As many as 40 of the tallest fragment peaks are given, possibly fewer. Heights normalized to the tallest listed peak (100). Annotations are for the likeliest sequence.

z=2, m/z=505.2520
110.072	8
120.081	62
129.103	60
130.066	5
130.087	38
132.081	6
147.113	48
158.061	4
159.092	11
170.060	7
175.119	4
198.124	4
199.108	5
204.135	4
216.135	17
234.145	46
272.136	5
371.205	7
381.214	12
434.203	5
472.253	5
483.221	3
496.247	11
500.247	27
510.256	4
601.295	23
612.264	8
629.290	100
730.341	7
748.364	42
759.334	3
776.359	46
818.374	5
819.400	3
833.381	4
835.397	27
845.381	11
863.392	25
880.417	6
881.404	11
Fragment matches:
* 147.113 = y1
* 234.145 = y2
* 381.214 = y3
* 510.256 = y4
* 272.136 = b2
* 371.205 = b3
* 500.247 = b4
* 629.290 = b5
* 776.359 = b6
* 863.392 = b7
* 129.103 = y1-H2O
* 130.087 = y1-NH3
* 216.135 = y2-H2O
* 483.221 = b4-NH3
* 612.264 = b5-NH3
* 759.334 = b6-NH3
* 845.381 = b7-H2O
* 472.253 = a4
* 601.295 = a5
* 748.364 = a6
* 835.397 = a7
* 496.247 = prec-H2O++
* 120.081 = imm F
Best candidate: RDVEEFSK
Confidence: firm, 99%
Mods: none
Chemical formula: C43H68N12O16
Error: +1.8 ppm
Explained intensity: 86%
Bonds covered: 6 of 7
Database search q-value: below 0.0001
Neutral mass: 1008.489 Da
Order not fixed by the main ion series: R1-D2

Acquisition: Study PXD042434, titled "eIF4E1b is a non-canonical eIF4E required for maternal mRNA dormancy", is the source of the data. Biological source: Danio rerio. Digest: trypsin. Precursors were fragmented using HCD.